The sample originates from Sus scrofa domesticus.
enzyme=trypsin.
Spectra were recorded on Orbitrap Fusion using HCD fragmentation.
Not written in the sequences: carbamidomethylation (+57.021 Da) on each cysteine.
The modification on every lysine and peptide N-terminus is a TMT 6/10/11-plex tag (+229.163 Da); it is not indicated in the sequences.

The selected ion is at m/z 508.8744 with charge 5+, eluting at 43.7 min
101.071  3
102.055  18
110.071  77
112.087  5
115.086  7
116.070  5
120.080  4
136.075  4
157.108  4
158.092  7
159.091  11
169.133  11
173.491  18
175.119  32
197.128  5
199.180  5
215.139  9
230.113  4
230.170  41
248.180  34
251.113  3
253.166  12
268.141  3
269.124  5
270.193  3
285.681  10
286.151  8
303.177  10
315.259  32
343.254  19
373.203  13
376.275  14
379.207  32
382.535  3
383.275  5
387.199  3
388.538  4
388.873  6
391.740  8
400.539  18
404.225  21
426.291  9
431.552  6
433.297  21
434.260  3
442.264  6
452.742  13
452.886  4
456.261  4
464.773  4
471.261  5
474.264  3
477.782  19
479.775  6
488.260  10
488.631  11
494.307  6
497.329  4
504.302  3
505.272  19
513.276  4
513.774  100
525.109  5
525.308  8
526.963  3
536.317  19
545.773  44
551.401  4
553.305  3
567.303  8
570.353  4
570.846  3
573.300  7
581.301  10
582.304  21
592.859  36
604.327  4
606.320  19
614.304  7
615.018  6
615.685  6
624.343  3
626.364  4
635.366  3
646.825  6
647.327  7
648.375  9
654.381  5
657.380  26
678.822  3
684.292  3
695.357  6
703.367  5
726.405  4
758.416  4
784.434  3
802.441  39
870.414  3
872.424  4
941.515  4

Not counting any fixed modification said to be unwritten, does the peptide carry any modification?
Yes, the peptide carries oxidation on M2.

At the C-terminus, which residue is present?
It is arginine (R).

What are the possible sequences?
  IM(+15.99)AEREDHELLRPVTTTQR, probability 99%

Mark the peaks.
immonium Q: 101.071
immonium E: 102.055
immonium H: 110.071
immonium R-17: 112.087
y1-18: 157.108
y1-17: 158.092
y1: 175.119
whole tag: 230.170
y2-17: 286.151
y2: 303.177
a1: 315.259
b1: 343.254
internal-LLR: 383.275
y3-17: 387.199
y3: 404.225
b2-64: 426.291
b9^3+: 452.886
y8-17^2+: 471.261
y8^2+: 479.775
b6^2+: 488.260
b3-64: 497.329
y4: 505.272
y9^2+: 536.317
b7^2+: 545.773
y10^2+: 592.859
y5: 606.320
b8^2+: 614.304
y11-18^2+: 648.375
y11^2+: 657.380
b9^2+: 678.822
y7-18: 784.434
y7: 802.441
y8-17: 941.515

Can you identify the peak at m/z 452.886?
m/z 452.886 is identified as b9^3+, representing the first 9 residues (IMAEREDHE), charge 3+.

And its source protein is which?
Titin (A0A480SN35), residues 26971 to 26989; it is shared, with other genes numbering 18.

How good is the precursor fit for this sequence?
m/z (calc) = 508.8749; error = -0.9 ppm.

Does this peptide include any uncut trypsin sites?
The enzyme failed to cut after R5, giving a count of 1.